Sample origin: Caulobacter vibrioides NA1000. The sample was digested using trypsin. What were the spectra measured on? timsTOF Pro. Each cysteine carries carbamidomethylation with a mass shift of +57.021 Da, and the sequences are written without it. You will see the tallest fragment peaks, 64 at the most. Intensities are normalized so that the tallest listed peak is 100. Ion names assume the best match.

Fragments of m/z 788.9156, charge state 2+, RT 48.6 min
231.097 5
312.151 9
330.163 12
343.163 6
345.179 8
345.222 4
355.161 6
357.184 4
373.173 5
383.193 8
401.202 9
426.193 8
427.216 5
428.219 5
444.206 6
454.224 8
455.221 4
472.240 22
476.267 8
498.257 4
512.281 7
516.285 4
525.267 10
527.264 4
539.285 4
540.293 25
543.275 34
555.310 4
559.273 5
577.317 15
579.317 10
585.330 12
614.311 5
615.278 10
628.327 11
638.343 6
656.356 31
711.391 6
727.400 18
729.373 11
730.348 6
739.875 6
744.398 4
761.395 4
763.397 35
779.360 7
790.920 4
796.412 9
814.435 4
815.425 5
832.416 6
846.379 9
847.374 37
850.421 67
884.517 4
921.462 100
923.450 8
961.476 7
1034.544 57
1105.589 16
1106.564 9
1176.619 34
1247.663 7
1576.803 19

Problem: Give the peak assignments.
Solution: 345.222 y3 +LGR; 476.267 y4 +M; 577.317 y5 +T; 763.397 y6 +W; 850.421 y7 +S; 921.462 y8 +A; 1034.544 y9 +I; 1105.589 y10 +A; 1176.619 y11 +A; 1247.663 y12 +A; 330.163 b3 +VTE; 401.202 b4 +A; 472.240 b5 +A; 543.275 b6 +A; 656.356 b7 +I; 727.400 b8 +A; 814.435 b9 +S; 832.416 y7-H2O; 312.151 b3-H2O; 383.193 b4-H2O; 454.224 b5-H2O; 525.267 b6-H2O; 638.343 b7-H2O; 796.412 b9-H2O; 231.097 int TE; 343.163 int EAAA; 373.173 int TEAA

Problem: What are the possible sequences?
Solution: VTEAAAIASWTMLGR 99%